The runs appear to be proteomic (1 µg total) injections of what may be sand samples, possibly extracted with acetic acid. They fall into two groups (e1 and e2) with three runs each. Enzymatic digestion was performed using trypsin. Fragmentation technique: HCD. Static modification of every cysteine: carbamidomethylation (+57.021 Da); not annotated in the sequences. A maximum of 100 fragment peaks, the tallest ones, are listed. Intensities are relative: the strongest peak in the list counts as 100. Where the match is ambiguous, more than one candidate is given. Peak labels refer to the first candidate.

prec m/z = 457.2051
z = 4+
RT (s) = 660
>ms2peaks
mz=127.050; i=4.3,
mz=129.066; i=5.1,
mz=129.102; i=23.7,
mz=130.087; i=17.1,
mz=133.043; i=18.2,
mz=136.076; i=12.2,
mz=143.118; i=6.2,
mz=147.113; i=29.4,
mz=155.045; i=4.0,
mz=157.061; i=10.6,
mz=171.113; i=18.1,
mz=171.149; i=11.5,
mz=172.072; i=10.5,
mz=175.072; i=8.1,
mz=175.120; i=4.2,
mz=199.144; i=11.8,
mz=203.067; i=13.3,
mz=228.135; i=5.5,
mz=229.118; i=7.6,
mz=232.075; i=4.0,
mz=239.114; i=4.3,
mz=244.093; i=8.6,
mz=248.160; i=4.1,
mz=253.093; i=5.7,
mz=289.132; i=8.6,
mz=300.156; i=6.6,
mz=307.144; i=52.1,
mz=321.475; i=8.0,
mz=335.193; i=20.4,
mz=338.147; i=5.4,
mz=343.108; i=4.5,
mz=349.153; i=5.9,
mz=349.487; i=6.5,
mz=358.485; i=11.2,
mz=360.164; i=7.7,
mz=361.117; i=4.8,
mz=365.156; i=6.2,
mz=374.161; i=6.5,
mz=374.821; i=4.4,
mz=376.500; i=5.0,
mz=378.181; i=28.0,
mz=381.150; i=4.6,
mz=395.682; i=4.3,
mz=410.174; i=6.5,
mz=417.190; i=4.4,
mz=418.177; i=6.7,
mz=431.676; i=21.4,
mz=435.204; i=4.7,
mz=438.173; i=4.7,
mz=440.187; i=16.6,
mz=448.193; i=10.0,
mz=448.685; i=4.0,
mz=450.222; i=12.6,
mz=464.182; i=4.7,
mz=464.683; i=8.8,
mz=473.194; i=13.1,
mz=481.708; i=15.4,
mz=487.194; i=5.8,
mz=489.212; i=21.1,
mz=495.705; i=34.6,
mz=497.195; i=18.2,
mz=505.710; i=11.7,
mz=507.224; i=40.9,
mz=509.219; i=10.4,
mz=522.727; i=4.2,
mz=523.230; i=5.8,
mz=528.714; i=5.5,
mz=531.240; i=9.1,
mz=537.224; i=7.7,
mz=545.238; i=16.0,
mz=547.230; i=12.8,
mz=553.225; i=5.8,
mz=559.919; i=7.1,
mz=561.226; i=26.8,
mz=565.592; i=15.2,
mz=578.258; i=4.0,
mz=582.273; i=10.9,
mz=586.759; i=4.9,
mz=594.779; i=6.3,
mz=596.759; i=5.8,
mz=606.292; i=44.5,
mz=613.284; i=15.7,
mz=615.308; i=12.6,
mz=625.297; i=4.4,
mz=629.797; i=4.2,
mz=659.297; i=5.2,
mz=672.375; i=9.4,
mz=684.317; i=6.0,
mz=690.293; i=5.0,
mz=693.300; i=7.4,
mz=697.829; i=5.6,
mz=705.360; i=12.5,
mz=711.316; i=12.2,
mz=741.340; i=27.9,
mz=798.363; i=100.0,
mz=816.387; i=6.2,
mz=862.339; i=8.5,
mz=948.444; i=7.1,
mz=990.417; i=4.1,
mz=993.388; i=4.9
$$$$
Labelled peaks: 147.113: y1, 307.144: y2, 378.181: y3, 507.224: y4, 606.292: y5, 705.360: y6, 948.444: y8, 697.829: y12 2+, 565.592: y15 3+, 993.388: b9, 497.195: b9 2+, 561.226: b10 2+, 129.102: y1-H2O, 130.087: y1-NH3, 289.132: y2-H2O, 489.212: y4-H2O, 816.387: y7-NH3, 300.156: internal-VEA, 338.147: internal-EHA, 343.108: internal-EAC-H2O, 361.117: internal-EAC, 381.150: internal-NEH, 438.173: internal-GNEH, 133.043: imm(C(cam))
Candidate: MGNEHATHDQVVEACK, probability 99%
Molecular formula: C73H116N24O27S2 | Precursor mass error: +1.6 ppm | Intensity explained: 35% | Bonds covered: 10 of 15 | Order taken from the database: G2-E4, H5-H8
Looks chimeric with: IGGAYDSTK, charge 2, m/z 456.23; its peaks: 171.113: b2, 228.135: b3, 248.160: y2, 335.193: y3, 450.222: y4, 613.284: y5, 684.317: y6, 741.340: y7, 798.363: y8